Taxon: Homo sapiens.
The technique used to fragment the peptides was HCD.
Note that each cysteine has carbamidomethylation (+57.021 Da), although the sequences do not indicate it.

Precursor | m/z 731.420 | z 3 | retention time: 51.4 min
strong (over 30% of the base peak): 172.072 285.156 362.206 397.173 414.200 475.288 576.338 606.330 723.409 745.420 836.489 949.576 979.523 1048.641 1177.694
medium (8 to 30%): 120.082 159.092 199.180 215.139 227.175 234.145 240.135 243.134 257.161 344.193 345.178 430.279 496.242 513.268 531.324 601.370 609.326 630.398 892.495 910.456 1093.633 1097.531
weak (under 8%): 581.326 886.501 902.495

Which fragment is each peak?
y2 234.15 | y3 362.21 | y4 475.29 | y5 576.34 | y6 723.41 | y7 836.49 | y8 949.58 | y9 1048.64 | y10 1177.69 | y3-H2O 344.19 | y3-NH3 345.18 | int GN 172.07 | int LL-CO 199.18 | int TI 215.14 | int LL 227.18 | int LE 243.13 | int GNL 285.16 | int GNLE 414.20 | imm F 120.08

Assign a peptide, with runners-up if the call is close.
  PKFTEKGNLEVLLFTIQSK, very strong

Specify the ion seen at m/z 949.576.
Peak at m/z 949.576, assigned y8: the last 8 residues (LLFTIQSK), charge 1+.

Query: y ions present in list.
y2, y3, y4, y5, y6, y7, y8, y9 and y10.

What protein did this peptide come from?
Spectrin beta chain, non-erythrocytic 1 (SPTBN1, Q01082), residues 354 to 372; it is shared, with other genes numbering 1.